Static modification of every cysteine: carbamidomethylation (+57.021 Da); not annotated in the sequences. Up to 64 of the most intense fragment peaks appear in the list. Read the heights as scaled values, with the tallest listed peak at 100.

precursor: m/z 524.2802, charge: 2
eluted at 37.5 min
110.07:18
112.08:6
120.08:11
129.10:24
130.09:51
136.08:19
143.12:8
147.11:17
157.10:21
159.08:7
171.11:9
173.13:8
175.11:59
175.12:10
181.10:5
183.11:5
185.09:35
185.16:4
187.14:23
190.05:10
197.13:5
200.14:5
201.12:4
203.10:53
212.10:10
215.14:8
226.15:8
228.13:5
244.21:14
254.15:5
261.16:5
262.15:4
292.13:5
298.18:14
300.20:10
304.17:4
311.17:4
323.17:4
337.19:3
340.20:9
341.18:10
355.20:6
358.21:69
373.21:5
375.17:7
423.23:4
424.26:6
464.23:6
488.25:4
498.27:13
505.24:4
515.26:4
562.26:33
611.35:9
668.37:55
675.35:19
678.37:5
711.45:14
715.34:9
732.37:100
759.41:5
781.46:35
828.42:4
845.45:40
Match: TTIGLGM[Oxidation]PNK 99%
PTMs: oxidation on M7 | Monoisotopic mass: 1046.5430 Da | Bond coverage: 8 of 9 | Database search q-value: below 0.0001 | Measured neutral mass: 1046.546 Da | Stretches of unproven order: none
Explained peaks: y1 (147.11) | y2 (261.16) | y3 (358.21) | y4 (505.24) | y5 (562.26) | y6 (675.35) | y7 (732.37) | y8 (845.45) | y8^2 (423.23) | b2 (203.10) | b4 (373.21) | y1-H2O (129.10) | y1-NH3 (130.09) | y3-H2O (340.20) | y3-NH3 (341.18) | y5-CH4SO (498.27) | y6-CH4SO (611.35) | y7-CH4SO (668.37) | y8-CH4SO (781.46) | y8-NH3 (828.42) | b2-H2O (185.09) | b3-H2O (298.18) | b4-H2O (355.20) | a2 (175.11) | internal-IG-CO (143.12) | internal-IG (171.11) | internal-TI-CO (187.14) | internal-TI-H2O (197.13) | internal-PN (212.10) | internal-TI (215.14) | internal-GLG (228.13) | internal-GLGM[Oxidation] (375.17)

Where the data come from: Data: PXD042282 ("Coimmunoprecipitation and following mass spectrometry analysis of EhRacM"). Sample: Entamoeba histolytica HM-1:IMSS. Conditions of this sample: strain: HM-1:IMSS; material: trophozoites; genotype: HA-EhRacM overexpression; treatment: DSP crosslinking; medium: BIS medium; extract: anti-HA co-immunoprecipitation eluate. The proteins had been digested by trypsin. Recorded on Orbitrap Fusion Lumos.